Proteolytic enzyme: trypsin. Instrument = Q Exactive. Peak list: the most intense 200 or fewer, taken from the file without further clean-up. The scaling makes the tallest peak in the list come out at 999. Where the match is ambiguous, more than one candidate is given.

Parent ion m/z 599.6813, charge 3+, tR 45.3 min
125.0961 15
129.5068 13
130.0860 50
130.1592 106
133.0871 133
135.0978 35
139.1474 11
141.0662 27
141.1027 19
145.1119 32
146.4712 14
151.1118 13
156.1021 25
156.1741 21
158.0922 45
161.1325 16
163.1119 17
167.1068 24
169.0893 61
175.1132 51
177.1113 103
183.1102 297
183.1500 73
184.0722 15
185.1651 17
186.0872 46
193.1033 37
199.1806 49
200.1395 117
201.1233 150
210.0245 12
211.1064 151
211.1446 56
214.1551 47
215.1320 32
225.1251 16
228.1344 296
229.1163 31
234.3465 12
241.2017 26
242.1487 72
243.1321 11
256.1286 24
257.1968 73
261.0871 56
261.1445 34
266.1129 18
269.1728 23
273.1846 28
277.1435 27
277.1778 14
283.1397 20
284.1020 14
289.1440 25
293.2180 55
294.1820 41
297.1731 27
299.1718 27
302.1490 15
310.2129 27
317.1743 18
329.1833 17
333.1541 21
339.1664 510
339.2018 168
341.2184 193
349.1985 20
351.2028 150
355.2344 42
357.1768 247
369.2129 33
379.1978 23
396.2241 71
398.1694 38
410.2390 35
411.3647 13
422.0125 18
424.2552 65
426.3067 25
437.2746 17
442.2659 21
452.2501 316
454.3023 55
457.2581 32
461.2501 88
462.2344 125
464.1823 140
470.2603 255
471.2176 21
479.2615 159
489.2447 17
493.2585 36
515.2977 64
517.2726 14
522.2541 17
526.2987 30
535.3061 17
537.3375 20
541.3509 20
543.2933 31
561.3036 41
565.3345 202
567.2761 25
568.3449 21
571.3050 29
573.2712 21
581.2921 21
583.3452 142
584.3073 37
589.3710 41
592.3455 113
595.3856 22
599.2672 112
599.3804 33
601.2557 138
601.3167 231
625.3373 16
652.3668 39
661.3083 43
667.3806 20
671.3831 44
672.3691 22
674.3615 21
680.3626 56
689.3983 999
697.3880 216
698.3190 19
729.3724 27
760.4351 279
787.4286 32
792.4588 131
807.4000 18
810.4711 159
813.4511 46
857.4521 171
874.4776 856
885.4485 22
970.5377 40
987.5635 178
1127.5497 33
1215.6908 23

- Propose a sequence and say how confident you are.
    EVQLINIINAPLQGFK (prob. 99%)

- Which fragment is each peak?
  294.1820 y2 +FK; 351.2028 y3 +G; 479.2615 y4 +Q; 592.3455 y5 +L; 689.3983 y6 +P; 760.4351 y7 +A; 874.4776 y8 +N; 987.5635 y9 +I; 229.1163 b2 +EV; 357.1768 b3 +Q; 470.2603 b4 +L; 583.3452 b5 +I; 697.3880 b6 +N; 810.4711 b7 +I; 130.0860 y1-NH3; 461.2501 y4-H2O; 462.2344 y4-NH3; 672.3691 y6-NH3; 857.4521 y8-NH3; 970.5377 y9-NH3; 211.1064 b2-H2O; 339.1664 b3-H2O; 452.2501 b4-H2O; 565.3345 b5-H2O; 680.3626 b6-NH3; 792.4588 b7-H2O; 201.1233 a2; 329.1833 a3; 442.2659 a4; 158.0922 int(NA-CO); 183.1500 int(PL-CO); 186.0872 int(NA); 200.1395 int(VQ-CO); 211.1446 int(PL); 214.1551 int(QL-CO); 228.1344 int(VQ); 242.1487 int(QL); 283.1397 int(NAP); 299.1718 int(INA); 333.1541 int(QGF); 339.2018 int(PLQ); 341.2184 int(VQL); 355.2344 int(QLI); 396.2241 int(INAP); 410.2390 int(APLQ); 454.3023 int(VQLI); 543.2933 int(PLQGF)